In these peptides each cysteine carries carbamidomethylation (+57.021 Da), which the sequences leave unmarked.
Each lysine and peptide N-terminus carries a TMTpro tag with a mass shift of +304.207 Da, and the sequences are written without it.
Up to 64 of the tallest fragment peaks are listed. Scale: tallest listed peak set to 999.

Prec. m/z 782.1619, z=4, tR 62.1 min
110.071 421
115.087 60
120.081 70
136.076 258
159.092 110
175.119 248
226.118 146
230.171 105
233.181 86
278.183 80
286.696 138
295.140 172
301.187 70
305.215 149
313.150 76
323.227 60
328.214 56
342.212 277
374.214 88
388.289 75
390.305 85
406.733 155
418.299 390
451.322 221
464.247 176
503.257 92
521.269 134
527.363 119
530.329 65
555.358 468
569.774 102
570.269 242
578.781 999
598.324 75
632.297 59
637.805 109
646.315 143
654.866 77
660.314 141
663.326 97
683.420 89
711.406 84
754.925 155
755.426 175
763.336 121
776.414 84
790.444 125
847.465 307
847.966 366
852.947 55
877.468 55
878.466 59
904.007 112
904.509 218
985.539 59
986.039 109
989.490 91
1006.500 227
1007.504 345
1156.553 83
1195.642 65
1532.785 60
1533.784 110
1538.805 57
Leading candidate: LHQEDNDYINASLIKMEEAQR 0.99
PTMs: only the fixed ones | Formula: C122[13C]14H219N33[15N]4O44S | Theoretical neutral mass: 3124.6108 Da | Precursor mass error: +2.4 ppm | Matched intensity: 70% | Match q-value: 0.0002 | Source protein: Tyrosine-protein phosphatase non-receptor type 1 (PTPN1, P18031) | Protein's organism: Homo sapiens | Order taken from the database: A19-Q20
Ions assigned:
110.071,imm. H
136.076,imm. Y
175.119,y1
278.183,b2^2+
305.215,whole tag
342.212,b3^2+
374.214,y3
390.305,a1
406.733,b4^2+
418.299,b1
464.247,b5^2+
503.257,y4
521.269,b6^2+
527.363,a2
555.358,b2
569.774,b7-18^2+
570.269,b7-17^2+
578.781,b7^2+
598.324,y7^2+
632.297,y5
654.866,y8^2+
660.314,b8^2+
683.420,b3
711.406,y9^2+
754.925,y10^2+
755.426,y10^2+ M+1
763.336,y6
790.444,y11^2+
847.465,y12^2+
847.966,y12^2+ M+1
904.007,y13^2+
904.509,y13^2+ M+1
985.539,y14^2+
986.039,y14^2+ M+1
1156.553,b7
1195.642,y7

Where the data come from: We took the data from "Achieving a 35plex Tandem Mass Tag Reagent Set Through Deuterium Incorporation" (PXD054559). Organism of origin: Homo sapiens. Sample conditions: material: cells. Proteins were subjected to digestion with trypsin. Fragmentation | HCD.